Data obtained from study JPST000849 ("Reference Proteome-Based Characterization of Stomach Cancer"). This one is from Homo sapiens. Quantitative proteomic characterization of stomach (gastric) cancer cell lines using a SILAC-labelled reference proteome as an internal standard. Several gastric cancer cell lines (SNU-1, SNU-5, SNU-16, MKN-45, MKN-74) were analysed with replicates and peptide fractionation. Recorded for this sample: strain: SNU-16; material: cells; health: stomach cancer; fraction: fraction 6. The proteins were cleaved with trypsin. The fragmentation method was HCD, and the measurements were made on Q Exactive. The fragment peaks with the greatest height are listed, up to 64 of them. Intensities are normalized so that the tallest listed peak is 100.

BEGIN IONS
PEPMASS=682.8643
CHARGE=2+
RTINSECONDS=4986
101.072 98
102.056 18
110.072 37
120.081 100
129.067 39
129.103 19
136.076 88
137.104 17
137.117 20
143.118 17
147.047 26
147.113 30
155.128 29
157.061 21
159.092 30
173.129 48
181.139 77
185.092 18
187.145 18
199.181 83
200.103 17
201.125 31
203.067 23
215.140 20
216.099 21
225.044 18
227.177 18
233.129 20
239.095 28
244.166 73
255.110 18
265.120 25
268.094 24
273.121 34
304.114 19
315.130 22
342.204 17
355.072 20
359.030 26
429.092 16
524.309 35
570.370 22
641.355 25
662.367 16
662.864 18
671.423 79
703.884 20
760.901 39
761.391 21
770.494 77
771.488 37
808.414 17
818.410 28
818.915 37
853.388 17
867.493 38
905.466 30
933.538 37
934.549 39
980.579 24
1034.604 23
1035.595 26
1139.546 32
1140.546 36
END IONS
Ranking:
1. GASDTYVTYLIR(+6) - firm
Calculated monoisotopic mass: 1363.7079 Da
Precursor mass error: +4.5 ppm
Bonds covered: 7 of 11
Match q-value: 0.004
Protein's organism: Homo sapiens
Residues whose order the peaks leave open: G1-A2, T5-Y6, Y9-I11
Ions assigned: 181.139 -> y(1) | 570.370 -> y(4) | 671.423 -> y(5) | 770.494 -> y(6) | 1034.604 -> y(8) | 129.067 -> b(2) | 216.099 -> b(3) | 101.072 -> a(2) | 304.114 -> int SDT | 136.076 -> imm. Y